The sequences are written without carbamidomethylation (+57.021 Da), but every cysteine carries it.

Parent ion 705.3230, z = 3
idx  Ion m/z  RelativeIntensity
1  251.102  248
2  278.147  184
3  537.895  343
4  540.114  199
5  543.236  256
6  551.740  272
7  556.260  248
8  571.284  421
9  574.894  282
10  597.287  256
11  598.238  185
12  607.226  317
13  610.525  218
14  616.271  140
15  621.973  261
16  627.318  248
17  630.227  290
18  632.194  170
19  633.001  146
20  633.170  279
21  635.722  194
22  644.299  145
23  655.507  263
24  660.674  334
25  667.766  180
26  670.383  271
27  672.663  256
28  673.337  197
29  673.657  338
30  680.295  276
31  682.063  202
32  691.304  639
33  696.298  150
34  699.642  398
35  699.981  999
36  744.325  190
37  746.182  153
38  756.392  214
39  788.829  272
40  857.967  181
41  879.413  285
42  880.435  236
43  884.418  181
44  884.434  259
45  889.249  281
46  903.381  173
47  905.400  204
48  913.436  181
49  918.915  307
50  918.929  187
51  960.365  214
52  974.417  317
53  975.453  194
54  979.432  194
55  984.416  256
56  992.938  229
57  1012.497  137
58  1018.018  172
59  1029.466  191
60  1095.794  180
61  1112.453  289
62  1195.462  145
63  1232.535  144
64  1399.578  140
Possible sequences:
#1 RPLEMEQQQAY[Phospho]RPEMK | 0.99
Calculated monoisotopic mass: 2112.9486 Da
Error: -0.7 ppm
Matched intensity: 22%
Bond coverage: 8 of 15
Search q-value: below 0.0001
Precursor neutral mass: 2112.947 Da
Fragment annotation: 543.236 (y8-17^2) | 551.740 (y8^2) | 597.287 (b10-18^2) | 627.318 (b5) | 672.663 (parent-98^3) | 699.642 (parent-17^3) | 744.325 (y11^2) | 884.434 (b7) | 903.381 (y6) | 918.915 (b14^2) | 974.417 (y7) | 979.432 (y15^2) | 984.416 (b15^2) | 1012.497 (b8)

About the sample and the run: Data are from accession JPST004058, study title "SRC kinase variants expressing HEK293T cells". Source organism: Homo sapiens. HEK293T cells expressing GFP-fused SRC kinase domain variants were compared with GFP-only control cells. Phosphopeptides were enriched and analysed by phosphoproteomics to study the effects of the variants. Sample conditions: strain: HEK293T; material: cell lysate; extract: TiO2 phosphopeptide enrichment. The digest was prepared with trypsin.